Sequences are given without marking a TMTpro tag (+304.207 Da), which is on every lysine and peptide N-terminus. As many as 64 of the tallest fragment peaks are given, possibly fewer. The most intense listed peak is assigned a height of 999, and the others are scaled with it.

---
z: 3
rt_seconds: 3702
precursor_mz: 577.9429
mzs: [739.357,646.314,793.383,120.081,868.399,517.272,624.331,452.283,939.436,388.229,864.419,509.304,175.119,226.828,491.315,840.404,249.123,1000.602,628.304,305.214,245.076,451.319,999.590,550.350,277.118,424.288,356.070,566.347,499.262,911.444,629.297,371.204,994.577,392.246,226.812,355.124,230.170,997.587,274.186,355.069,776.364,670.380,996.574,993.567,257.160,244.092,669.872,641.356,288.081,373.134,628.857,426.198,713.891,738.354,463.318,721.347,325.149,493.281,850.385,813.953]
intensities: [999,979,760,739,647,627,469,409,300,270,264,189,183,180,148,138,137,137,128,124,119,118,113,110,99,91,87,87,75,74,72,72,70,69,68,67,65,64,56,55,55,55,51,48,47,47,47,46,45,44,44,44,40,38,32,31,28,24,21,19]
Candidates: {"FGDDEAFEENVR": "99%"}
Theoretical neutral mass: 1730.8072 Da
Precursor error: -0.2 ppm
Share of listed intensity explained: 81%
Cleavages seen: 11 of 11
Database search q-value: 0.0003
Order not fixed by the main ion series: none
Annotated peaks: 120.081: immonium F, 175.119: y1, 244.092: internal-EN, 245.076: internal-DE, 249.123: internal-FE-CO, 257.160: y2-NH3, 274.186: y2, 277.118: internal-FE, 288.081: internal-GDD, 305.214: tag ion, 355.124: internal-EEN-H2O, 371.204: y3-NH3, 373.134: internal-EEN, 388.229: y3, 424.288: a1, 452.283: b1, 499.262: y4-H2O, 509.304: b2, 517.272: y4, 624.331: b3, 628.304: y5-H2O, 646.314: y5, 721.347: b4-H2O, 739.357: b4, 776.364: y6-NH3, 793.383: y6, 840.404: a5, 850.385: b5-H2O, 864.419: y7, 868.399: b5, 911.444: a6, 939.436: b6

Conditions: Digestion protease: trypsin. The peptides were measured on Orbitrap Fusion Lumos.